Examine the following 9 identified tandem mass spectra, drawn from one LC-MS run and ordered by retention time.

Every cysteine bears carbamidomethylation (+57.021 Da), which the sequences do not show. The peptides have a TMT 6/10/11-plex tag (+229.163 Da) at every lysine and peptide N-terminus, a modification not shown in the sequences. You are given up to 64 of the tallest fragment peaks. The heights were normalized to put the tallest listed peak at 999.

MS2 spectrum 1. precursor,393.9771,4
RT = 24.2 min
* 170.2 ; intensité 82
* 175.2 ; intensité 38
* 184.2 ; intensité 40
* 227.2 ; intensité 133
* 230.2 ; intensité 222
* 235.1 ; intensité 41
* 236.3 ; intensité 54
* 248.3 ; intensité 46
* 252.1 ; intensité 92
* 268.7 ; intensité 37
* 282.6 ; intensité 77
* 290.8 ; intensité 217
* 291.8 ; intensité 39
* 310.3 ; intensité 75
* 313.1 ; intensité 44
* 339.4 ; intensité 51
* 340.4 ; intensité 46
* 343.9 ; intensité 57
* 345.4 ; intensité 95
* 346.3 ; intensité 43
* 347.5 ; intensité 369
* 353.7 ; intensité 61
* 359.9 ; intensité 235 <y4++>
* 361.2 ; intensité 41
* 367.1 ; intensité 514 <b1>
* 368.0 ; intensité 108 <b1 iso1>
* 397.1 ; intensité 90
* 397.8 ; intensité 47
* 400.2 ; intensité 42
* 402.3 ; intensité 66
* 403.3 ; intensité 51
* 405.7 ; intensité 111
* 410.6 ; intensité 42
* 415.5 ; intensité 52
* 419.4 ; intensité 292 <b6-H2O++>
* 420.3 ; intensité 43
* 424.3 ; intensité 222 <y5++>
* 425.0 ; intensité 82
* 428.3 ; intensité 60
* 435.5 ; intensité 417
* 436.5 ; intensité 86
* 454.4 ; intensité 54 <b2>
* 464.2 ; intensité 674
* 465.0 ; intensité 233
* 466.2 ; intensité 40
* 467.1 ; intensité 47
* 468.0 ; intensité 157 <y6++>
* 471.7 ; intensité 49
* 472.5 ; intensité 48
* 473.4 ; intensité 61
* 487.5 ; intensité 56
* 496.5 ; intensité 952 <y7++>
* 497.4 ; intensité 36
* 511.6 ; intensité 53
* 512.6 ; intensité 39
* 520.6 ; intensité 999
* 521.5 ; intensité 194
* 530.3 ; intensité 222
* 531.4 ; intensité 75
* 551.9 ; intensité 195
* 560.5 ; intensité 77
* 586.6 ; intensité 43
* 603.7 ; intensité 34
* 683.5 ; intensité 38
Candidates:
  HSQGSEVSRK | 99%

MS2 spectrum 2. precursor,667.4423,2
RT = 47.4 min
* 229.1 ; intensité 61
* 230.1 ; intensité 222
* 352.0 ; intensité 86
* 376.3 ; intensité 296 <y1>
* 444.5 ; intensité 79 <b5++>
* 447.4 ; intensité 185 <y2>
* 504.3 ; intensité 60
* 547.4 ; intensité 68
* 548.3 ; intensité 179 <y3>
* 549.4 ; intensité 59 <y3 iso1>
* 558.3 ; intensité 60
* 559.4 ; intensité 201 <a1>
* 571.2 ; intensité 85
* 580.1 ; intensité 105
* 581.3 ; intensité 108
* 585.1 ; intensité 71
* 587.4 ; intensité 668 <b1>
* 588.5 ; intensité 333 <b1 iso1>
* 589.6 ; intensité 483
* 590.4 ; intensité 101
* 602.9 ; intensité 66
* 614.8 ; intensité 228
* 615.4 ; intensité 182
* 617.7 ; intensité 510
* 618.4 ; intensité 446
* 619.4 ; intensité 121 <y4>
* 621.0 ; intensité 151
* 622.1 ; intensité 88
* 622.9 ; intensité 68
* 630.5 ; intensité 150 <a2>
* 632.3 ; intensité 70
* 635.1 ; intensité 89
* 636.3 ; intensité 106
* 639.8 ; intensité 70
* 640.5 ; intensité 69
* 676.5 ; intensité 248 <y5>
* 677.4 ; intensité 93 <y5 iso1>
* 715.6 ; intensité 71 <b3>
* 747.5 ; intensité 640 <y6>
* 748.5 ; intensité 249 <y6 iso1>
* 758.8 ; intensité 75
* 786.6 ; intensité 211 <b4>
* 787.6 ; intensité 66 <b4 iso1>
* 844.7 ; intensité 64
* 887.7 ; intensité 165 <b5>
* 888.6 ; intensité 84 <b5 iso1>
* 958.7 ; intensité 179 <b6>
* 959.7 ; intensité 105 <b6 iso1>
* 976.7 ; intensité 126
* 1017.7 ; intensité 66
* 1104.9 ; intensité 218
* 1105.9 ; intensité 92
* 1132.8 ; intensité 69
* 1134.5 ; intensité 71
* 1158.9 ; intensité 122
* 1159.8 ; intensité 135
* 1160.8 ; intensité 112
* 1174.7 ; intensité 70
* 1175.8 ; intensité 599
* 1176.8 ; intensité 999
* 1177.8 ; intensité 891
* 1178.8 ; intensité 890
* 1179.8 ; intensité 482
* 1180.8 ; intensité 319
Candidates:
  KAGATAK | 99%

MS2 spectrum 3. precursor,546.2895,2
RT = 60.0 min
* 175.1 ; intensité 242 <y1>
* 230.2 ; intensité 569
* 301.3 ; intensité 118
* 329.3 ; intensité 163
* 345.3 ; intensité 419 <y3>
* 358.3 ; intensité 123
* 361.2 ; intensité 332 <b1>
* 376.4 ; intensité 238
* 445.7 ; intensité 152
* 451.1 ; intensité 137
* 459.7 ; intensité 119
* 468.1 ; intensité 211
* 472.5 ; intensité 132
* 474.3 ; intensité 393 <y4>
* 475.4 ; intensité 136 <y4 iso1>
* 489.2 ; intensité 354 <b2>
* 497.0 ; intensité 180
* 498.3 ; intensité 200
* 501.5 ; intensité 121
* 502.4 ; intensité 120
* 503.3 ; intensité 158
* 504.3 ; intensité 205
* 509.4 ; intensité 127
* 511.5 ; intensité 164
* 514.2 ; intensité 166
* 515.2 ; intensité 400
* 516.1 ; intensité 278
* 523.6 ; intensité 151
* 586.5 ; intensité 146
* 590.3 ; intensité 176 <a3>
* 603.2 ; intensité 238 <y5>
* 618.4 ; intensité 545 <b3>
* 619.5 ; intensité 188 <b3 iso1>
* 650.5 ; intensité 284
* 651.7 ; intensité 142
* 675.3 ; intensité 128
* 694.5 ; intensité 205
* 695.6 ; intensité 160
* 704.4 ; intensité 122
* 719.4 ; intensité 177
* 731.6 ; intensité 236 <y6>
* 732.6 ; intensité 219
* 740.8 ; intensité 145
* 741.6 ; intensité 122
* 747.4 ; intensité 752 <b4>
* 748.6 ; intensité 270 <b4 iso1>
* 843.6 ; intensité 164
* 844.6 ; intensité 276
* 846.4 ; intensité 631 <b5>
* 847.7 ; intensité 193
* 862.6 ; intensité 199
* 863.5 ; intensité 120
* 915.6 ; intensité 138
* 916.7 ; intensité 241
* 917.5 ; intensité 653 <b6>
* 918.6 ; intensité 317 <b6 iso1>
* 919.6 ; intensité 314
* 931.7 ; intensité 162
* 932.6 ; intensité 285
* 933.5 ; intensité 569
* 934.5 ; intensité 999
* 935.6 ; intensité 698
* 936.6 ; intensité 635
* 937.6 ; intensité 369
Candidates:
  MQEEVAR | 99%

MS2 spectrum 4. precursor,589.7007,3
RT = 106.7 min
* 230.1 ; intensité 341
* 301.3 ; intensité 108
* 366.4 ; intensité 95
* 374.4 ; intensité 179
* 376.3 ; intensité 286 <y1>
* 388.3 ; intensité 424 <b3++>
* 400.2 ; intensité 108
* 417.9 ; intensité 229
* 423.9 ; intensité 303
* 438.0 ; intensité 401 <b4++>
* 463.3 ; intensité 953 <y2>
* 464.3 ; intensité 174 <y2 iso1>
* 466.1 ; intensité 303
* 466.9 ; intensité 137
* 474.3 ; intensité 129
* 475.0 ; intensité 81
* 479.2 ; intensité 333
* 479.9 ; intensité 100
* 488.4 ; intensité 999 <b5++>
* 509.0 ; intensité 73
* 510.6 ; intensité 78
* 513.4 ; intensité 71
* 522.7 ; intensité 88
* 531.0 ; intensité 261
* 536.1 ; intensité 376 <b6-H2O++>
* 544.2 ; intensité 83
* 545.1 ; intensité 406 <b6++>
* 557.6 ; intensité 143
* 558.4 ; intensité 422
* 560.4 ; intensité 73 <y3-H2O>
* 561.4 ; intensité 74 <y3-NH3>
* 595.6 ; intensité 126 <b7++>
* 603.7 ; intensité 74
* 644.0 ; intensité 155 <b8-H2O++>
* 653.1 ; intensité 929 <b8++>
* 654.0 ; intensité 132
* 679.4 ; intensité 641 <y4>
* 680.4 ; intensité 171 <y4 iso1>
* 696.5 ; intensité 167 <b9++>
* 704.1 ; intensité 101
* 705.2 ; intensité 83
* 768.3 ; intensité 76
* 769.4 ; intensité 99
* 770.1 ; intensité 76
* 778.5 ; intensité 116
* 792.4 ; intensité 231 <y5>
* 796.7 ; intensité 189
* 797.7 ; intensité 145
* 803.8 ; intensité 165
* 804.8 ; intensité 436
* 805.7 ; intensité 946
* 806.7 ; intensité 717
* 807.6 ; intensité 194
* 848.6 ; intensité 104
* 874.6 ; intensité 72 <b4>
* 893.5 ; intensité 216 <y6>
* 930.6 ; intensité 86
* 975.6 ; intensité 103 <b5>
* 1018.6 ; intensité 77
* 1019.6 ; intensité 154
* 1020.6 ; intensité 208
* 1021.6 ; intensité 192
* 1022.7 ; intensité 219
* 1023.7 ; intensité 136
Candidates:
  KSTVTITDSK | 99%

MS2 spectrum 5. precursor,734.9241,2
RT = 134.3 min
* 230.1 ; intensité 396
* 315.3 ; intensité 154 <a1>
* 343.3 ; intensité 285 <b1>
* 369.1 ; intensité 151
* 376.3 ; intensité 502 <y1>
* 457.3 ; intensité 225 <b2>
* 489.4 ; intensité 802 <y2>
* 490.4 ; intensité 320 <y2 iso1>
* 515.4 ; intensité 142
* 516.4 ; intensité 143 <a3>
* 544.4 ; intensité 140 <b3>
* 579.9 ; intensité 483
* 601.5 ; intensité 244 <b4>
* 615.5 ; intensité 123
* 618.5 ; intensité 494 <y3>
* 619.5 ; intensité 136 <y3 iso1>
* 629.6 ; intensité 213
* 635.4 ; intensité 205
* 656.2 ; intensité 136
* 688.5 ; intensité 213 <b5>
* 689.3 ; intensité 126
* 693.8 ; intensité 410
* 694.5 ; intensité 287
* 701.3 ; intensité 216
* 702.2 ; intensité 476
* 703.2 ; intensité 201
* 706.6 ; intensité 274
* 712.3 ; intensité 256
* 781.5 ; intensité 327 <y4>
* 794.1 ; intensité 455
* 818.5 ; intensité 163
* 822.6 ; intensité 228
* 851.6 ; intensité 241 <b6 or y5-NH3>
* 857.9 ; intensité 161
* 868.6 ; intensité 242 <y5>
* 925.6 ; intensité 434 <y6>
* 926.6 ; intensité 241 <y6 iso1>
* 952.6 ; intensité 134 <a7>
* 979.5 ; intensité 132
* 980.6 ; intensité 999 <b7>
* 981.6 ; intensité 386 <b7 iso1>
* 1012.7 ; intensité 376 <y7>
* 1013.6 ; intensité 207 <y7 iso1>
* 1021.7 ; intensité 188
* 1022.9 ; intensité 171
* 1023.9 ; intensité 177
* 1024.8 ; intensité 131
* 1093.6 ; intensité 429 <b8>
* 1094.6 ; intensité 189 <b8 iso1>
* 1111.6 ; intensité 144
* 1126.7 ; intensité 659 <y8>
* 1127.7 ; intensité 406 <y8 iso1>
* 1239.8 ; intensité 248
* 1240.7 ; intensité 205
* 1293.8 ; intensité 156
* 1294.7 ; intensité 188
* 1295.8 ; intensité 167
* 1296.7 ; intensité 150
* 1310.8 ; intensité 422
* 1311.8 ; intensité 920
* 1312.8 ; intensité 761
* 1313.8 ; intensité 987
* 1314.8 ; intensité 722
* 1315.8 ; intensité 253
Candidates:
  LNSGSYELK | 99%

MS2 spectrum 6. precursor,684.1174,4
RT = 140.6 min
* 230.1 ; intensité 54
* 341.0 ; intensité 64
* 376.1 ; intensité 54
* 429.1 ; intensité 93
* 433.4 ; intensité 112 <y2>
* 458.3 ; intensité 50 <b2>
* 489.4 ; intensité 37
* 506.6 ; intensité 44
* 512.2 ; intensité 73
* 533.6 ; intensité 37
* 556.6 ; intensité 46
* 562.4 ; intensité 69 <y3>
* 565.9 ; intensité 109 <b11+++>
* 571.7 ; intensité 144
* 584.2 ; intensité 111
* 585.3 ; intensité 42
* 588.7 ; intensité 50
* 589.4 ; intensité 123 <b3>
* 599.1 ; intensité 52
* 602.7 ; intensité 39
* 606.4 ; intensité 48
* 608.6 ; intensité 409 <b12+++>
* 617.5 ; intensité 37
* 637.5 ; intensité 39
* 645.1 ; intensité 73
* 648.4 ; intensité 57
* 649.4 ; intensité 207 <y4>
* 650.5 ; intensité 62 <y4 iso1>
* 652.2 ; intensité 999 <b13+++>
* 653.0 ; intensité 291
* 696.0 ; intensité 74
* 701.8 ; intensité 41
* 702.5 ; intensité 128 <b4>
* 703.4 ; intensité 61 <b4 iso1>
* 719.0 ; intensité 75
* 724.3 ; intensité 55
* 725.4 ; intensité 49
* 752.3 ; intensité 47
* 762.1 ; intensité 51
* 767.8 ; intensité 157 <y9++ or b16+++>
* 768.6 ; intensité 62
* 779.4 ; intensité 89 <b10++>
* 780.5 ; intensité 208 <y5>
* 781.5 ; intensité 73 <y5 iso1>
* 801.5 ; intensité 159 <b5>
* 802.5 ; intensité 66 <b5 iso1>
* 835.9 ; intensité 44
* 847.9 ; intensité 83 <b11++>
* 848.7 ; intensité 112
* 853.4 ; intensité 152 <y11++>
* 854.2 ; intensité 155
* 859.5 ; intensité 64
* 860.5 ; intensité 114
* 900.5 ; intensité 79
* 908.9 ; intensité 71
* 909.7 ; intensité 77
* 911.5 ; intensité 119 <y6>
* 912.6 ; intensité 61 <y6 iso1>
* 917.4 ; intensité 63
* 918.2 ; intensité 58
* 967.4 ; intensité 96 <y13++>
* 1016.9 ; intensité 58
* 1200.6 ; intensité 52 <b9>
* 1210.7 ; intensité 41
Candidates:
  NNMIVVQGDKHQMMSEGK | 99%

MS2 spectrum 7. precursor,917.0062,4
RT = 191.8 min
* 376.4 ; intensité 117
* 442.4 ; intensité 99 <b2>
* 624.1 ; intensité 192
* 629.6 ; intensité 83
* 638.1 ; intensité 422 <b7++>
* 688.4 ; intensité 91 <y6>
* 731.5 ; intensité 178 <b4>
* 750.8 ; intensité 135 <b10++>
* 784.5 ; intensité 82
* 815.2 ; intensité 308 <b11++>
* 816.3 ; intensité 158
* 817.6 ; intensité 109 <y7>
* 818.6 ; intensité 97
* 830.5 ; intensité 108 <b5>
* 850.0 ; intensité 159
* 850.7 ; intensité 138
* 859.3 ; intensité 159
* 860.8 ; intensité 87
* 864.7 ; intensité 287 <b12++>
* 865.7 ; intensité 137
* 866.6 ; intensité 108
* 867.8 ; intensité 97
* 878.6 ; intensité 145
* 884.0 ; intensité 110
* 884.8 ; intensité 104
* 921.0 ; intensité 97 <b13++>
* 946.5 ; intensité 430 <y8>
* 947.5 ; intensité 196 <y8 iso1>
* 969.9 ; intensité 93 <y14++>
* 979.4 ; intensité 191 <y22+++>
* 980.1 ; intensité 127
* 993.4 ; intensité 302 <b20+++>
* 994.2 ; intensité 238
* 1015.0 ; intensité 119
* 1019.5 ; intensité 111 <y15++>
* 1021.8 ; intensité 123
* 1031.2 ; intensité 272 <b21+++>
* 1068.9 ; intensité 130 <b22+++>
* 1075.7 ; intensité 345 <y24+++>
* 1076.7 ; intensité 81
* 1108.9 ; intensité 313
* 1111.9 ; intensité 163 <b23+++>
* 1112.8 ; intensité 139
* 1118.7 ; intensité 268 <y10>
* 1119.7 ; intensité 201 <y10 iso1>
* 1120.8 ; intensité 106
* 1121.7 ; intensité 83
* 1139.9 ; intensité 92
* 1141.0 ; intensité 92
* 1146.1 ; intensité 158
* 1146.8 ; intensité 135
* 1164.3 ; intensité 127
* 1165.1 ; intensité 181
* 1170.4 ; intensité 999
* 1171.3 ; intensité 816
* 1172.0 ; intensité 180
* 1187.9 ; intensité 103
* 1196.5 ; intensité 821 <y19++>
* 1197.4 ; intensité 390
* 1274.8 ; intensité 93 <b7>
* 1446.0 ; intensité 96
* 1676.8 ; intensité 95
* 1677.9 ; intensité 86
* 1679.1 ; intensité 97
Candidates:
  LVCEVSKPGAEVIWYKGDEEIIETGR | 99%

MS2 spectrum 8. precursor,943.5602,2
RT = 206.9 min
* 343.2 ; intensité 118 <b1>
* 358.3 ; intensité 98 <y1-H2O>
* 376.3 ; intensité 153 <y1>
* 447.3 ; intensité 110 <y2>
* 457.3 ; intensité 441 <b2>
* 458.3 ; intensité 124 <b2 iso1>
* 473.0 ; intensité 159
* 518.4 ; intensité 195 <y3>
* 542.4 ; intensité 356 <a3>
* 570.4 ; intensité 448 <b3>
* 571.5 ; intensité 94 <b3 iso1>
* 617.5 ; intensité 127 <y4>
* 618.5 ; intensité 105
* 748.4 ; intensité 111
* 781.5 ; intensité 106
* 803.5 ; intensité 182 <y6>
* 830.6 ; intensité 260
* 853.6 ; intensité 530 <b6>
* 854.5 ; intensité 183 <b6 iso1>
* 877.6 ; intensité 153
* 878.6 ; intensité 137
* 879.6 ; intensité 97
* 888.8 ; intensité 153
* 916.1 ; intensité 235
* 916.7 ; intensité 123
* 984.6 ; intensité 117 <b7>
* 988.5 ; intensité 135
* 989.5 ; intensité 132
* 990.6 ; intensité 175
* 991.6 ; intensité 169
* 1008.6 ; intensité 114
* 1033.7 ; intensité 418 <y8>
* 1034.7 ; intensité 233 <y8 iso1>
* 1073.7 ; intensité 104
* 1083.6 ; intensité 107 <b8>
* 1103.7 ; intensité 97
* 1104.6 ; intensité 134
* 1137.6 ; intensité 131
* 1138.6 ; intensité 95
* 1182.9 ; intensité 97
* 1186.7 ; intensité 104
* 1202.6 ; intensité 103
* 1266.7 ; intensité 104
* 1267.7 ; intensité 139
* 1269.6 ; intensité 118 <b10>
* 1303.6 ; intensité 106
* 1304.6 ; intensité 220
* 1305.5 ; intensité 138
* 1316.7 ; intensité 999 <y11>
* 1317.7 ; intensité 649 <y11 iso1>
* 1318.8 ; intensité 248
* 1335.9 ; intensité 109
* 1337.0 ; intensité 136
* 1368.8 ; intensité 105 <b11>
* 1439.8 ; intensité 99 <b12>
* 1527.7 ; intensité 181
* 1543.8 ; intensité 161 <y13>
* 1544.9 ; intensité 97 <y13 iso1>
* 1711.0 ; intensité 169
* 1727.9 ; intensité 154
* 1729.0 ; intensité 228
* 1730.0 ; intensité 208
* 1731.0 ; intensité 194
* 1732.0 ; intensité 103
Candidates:
  INIPADMVSVVAAK | 99%

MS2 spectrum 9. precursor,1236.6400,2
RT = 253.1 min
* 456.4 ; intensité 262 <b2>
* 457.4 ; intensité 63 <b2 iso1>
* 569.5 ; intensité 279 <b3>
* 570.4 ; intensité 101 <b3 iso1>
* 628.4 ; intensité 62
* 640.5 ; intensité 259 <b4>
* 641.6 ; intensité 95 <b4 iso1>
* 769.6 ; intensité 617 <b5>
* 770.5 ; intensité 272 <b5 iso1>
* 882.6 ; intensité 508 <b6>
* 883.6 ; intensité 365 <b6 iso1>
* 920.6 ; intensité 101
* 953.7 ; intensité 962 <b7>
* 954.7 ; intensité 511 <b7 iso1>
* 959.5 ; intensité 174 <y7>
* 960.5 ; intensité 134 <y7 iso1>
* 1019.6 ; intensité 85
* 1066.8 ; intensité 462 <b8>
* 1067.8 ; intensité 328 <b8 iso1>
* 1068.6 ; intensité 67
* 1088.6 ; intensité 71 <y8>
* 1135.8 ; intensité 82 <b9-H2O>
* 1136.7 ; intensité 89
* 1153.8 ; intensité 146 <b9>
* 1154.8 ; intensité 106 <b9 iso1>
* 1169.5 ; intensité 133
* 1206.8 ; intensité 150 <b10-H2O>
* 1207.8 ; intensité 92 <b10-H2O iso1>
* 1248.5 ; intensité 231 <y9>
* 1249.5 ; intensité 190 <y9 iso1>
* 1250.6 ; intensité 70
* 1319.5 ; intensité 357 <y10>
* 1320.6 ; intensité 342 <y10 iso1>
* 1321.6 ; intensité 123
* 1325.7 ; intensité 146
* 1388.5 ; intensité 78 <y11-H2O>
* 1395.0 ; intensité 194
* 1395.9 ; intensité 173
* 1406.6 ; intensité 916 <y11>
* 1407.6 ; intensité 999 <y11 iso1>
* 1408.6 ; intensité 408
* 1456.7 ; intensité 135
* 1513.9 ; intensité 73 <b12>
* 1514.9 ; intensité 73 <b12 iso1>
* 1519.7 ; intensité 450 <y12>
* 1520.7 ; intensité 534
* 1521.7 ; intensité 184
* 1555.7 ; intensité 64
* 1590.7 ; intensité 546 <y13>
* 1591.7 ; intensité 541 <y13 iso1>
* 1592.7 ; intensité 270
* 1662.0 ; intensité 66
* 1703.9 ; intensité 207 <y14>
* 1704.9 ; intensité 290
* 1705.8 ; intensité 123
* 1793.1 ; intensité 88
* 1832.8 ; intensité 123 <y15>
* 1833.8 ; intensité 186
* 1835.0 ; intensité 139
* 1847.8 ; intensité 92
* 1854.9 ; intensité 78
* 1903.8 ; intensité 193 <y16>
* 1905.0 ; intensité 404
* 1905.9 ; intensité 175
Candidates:
  LLIAELAISACEFMFEETR | 99%

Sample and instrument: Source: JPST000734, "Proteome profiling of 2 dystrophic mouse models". The biological source of the sample is Mus musculus. The peptides result from digestion with trypsin. Spectra were acquired by CID fragmentation; the instrument was Q Exactive. Fragment masses are of low resolution, good to about 0.5 m/z.